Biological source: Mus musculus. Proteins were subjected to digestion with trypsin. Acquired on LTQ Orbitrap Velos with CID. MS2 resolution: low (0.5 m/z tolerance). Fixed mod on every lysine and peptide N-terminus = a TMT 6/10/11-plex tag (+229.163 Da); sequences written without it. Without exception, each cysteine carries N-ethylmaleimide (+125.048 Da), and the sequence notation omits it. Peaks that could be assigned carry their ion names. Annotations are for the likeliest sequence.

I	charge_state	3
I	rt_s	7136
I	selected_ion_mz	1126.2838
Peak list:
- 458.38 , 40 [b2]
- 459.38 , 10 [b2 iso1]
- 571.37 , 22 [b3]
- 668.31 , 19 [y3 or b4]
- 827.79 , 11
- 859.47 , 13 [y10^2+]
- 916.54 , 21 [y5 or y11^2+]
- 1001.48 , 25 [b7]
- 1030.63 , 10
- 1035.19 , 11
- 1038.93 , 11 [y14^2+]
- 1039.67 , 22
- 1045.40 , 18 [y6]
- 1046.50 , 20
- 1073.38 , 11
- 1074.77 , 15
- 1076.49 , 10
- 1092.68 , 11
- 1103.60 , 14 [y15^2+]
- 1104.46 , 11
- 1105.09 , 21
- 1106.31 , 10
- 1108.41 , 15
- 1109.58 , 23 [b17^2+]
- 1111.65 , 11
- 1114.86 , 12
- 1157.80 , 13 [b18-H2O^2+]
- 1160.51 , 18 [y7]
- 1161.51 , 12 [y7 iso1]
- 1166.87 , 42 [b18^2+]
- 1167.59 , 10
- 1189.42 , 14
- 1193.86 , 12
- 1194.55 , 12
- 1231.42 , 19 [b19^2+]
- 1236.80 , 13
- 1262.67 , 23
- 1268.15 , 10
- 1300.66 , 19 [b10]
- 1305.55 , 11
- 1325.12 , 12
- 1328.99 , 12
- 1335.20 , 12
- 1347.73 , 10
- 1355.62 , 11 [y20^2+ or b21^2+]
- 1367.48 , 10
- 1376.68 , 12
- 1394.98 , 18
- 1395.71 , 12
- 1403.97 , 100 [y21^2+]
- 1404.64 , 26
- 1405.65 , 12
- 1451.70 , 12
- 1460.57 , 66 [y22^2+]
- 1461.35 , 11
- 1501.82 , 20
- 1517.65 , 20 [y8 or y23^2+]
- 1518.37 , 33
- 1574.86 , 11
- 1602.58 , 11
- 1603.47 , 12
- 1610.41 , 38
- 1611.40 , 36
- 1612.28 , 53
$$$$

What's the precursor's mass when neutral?
Multiplying (m/z − 1.00728) by 3 gives a neutral mass of 3375.830 Da.

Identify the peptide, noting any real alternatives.
IDIPSVFIGESSANSLKDEFTYEK
Confidence: high, 99%